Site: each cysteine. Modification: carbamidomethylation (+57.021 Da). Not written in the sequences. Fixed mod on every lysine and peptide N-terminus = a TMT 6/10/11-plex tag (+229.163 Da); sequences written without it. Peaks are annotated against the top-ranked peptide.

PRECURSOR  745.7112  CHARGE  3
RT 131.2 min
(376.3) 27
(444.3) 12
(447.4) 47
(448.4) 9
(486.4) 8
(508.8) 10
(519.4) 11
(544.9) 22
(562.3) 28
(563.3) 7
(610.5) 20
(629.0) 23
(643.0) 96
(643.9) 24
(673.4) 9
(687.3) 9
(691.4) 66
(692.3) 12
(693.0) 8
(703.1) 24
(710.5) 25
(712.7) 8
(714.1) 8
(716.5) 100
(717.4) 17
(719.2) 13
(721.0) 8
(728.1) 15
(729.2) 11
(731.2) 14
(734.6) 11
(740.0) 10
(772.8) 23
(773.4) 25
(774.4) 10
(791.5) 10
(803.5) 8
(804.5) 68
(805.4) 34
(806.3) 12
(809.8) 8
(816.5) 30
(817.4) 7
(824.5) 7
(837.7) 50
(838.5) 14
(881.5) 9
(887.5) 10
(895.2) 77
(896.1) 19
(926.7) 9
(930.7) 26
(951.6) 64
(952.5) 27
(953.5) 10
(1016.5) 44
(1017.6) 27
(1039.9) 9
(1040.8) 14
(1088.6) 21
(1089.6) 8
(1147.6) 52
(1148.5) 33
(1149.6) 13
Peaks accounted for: y1 at 376.3, y2 at 447.4, y2 M+1 at 448.4, b8++ at 508.8, b3 at 519.4, y7++ at 544.9, y3 at 562.3, y3 M+1 at 563.3, y8++ at 610.5, b10++ at 643.0, b5 at 687.3, y4 at 691.4, y4 M+1 at 692.3, y10++ at 710.5, b11++ at 716.5, precursor-H2O+++ at 740.0, y5 at 804.5, y5 M+1 at 805.4, b6 at 816.5, b6 M+1 at 817.4, b13++ at 837.7, b7 at 887.5, b14++ at 895.2, b15++ at 930.7, y6 at 951.6, y6 M+1 at 952.5, b8 at 1016.5, b8 M+1 at 1017.6, y7 at 1088.6, y7 M+1 at 1089.6, b9 at 1147.6, b9 M+1 at 1148.5
Plausible peptides:
1) GMTPAEAEMHFLEN[Deamidated]AK - confident
Mods: deamidation on N14
Theoretical neutral mass: 2234.1117 Da
Precursor neutral mass: 2234.112 Da
Order not fixed by the main ion series: G1-T3, P4-A5

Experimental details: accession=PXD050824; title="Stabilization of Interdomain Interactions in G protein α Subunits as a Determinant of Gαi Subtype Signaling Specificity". Organism: Homo sapiens. Protease for the digest: trypsin. Fragment spectra were generated by CID and measured on Orbitrap Fusion. MS2 resolution: low (0.5 m/z tolerance).